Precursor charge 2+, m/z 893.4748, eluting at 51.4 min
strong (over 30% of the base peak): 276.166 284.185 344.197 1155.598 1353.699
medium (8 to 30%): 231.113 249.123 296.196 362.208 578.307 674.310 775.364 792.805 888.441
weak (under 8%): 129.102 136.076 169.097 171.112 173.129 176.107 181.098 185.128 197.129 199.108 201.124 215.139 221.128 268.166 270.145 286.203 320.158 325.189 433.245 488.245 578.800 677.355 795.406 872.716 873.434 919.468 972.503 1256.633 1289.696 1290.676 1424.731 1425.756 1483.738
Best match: FTLAPTPGILTGEPDTR (0.99)
Modified residues: none
Calculated mass: 1784.9309 Da
Mass error: +2.3 ppm
Matched intensity: 75%
Cleavages seen: 10 of 16
Protein match: Lipoprotein (MXAN_4030, Q1D564)
Measured neutral mass: 1784.935 Da
Stretches of unproven order: F1-T2, P7-I9, G12-E13, P14-D15, T16-R17
Labelled peaks:
mz,ion
276.166,y2+
488.245,y4+
674.310,y6+
775.364,y7+
888.441,y8+
1155.598,y11+
578.307,y11++
1256.633,y12+
1353.699,y13+
677.355,y13++
1424.731,y14+
249.123,b2+
362.208,b3+
433.245,b4+
231.113,b2-H2O+
344.197,b3-H2O+
221.128,a2+
169.097,int(AP)
171.112,int(GI)
181.098,int(PT-H2O)
185.128,int(LA)
197.129,int(TL-H2O)
199.108,int(PT)
215.139,int(TL)
268.166,int(PGI)
270.145,int(APT)

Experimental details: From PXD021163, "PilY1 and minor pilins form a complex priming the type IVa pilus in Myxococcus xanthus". organism=Myxococcus xanthus DK 1622. Sample details: strain: DK1622 derivative. Proteins were proteolysed with trypsin. Data acquired on Q Exactive.